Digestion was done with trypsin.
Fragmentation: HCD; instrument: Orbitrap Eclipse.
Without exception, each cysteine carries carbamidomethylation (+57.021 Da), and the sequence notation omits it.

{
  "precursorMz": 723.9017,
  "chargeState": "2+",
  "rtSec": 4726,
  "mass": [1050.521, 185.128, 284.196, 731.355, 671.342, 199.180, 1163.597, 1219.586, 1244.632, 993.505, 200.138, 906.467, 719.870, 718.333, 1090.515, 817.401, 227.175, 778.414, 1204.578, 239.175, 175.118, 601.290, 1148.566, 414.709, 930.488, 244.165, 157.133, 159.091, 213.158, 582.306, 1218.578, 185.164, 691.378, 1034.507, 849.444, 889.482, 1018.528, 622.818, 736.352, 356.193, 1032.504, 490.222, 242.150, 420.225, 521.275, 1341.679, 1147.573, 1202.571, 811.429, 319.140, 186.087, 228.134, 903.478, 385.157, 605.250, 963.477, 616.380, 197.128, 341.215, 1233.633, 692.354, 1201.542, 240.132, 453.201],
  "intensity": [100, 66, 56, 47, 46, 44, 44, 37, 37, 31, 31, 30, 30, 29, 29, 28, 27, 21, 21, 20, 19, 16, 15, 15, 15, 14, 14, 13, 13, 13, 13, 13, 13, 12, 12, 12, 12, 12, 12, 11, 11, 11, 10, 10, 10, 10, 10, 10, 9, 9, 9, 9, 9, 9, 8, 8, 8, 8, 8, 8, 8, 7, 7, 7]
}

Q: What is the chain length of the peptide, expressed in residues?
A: Peptide length = 15 residues.

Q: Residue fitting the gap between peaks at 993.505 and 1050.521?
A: The gap is 57.016, which matches glycine (G), residue mass 57.021.

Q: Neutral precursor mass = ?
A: In daltons, 1445.789, from (m/z − 1.00728) × 2.

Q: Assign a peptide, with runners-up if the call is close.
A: IAVIGSGASGLTCIK
Estimated confidence: 99%
Other possibilities: none found

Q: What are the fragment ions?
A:
a2+	157.133
b2+	185.128
b3+	284.196
internal-AVIG	341.215
y3+	420.225
y4+	521.275
y12++	582.306
y6+	691.378
y7+	778.414
y8+	849.444
y9+	906.467
y10+	993.505
y11-H2O+	1032.504
y11+	1050.521
y12+	1163.597
Further peaks fit a co-eluting peptide: NLQCLVIDEADR, 2+, precursor 723.35. Ions: y1+ 175.118, b2+ 228.134, b3+ 356.193, y4+ 490.222, y5+ 605.250, y6+ 718.333, y7+ 817.401, y8+ 930.488, y9+ 1090.515, y10+ 1218.578